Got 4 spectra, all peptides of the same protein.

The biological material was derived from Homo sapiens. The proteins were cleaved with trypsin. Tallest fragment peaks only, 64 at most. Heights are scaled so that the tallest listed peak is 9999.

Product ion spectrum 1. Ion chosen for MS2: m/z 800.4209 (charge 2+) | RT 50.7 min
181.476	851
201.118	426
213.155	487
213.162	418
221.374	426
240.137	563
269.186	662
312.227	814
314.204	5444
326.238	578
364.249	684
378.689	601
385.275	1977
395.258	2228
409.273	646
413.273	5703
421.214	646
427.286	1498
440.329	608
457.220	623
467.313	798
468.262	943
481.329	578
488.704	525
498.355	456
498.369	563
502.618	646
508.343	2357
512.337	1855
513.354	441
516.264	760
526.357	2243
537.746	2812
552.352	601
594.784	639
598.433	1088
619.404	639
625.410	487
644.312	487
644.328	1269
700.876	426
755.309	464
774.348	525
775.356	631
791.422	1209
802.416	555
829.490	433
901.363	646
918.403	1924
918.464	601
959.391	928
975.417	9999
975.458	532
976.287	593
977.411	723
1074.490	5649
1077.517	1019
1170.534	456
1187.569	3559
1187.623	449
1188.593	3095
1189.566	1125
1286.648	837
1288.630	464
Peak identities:
y4: 516.264
y6 +EE: 774.348
y8 +GS: 918.403
y9 +G: 975.417
y10 +V: 1074.490
y10++: 537.746
y11 +L: 1187.569
y12 +V: 1286.648
b3 +SLL: 314.204
b4 +V: 413.273
b5 +L: 526.357
y8-NH3: 901.363
y11-NH3: 1170.534
b4-H2O: 395.258
b5-H2O: 508.343
a4: 385.275
precursor-H2O++: 791.422
internal-VLV: 312.227
ID: SLLVLVGGSEEGHFR
Confidence: 99%

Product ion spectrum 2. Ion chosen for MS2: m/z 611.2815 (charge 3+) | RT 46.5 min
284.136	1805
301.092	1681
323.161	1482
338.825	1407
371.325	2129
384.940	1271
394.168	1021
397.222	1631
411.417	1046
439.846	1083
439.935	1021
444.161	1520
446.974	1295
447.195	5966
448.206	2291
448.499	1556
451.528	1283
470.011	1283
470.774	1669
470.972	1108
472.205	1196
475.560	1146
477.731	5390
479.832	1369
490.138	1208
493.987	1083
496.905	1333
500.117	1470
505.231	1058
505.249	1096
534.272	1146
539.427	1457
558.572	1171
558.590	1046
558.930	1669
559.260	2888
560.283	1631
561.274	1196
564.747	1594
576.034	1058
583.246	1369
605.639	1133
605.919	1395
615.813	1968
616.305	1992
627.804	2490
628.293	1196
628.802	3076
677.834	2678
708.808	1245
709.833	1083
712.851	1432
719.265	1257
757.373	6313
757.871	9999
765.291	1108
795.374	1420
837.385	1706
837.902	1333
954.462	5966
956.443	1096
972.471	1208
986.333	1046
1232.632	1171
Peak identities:
y4: 397.222
y5 +H: 534.272
y8 +PWH: 954.462
y8++: 477.731
y10++ +YL: 615.813
y12++ +PW: 757.373
y12+++: 505.249
y13++ +C(cam): 837.385
y13+++: 558.590
b6: 765.291
b3-H2O: 301.092
internal-PWY: 447.195
internal-PWYL: 560.283
y13+++ isotope: 558.930
y13+++ 2nd isotope: 559.260
y12++ isotope: 757.871
ID: ASC(cam)PWYLPWHHHVAA
Confidence: 99%

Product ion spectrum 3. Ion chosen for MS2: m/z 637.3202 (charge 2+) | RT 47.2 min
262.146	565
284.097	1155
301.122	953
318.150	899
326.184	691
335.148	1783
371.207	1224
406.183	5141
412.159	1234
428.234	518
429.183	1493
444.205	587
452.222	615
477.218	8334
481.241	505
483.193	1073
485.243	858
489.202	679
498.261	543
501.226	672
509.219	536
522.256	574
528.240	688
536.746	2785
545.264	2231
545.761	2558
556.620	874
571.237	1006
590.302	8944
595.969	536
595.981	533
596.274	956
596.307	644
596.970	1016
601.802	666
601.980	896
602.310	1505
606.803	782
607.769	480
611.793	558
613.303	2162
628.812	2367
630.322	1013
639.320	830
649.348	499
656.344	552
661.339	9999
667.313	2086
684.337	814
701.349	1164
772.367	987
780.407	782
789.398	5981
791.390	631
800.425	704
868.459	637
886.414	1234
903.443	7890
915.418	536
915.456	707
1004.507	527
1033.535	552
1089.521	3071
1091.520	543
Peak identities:
y2 +C(cam)R: 335.148
y3 +A: 406.183
y4 +A: 477.218
y5 +L: 590.302
y6 +A: 661.339
y7 +Q: 789.398
y8 +N: 903.443
y8++: 452.222
y9 +W: 1089.521
y9++: 545.264
y10++ +L: 601.802
b3 +ALW: 371.207
b4 +N: 485.243
b5 +Q: 613.303
b6 +A: 684.337
b8 +LA: 868.459
y7-NH3: 772.367
y8-NH3: 886.414
y9-NH3++: 536.746
b5-NH3: 596.274
b6-NH3: 667.313
b7-NH3: 780.407
a6: 656.344
precursor-NH3++: 628.812
internal-WNQ: 429.183
y9++ isotope: 545.761
ID: ALWNQALAAC(cam)R
Confidence: 99%

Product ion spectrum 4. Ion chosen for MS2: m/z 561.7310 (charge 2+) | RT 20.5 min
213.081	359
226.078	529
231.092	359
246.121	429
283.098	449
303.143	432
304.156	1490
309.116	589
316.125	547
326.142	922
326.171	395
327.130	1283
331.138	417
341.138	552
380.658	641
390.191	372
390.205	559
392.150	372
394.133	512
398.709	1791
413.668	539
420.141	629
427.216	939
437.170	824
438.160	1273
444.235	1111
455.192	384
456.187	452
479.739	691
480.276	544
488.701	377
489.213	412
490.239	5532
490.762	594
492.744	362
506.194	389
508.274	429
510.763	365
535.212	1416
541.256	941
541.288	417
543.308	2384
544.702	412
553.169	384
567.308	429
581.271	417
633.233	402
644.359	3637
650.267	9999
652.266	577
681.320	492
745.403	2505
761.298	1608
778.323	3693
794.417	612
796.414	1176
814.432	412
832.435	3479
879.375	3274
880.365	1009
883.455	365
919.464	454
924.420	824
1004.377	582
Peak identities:
y2 +ER: 304.156
y3 +W: 490.239
y4 +C(cam): 650.267
y5 +Q: 778.323
y6 +T: 879.375
b5: 633.233
y5-NH3: 761.298
y5-H2O++: 380.658
y7-NH3++: 488.701
b2-H2O: 226.078
b3-H2O: 327.130
b4-H2O: 455.192
ID: ENTQC(cam)WER
Confidence: 99%

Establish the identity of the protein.
Gastric inhibitory polypeptide receptor (GIPR, P48546).

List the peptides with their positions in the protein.
ASCPWYLPWHHHVAA (82-96), ALWNQALAACR (207-217), SLLVLVGGSEEGHFR (243-257), ENTQCWER (282-289).

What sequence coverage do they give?
Coverage = 49/466 residues = 11%.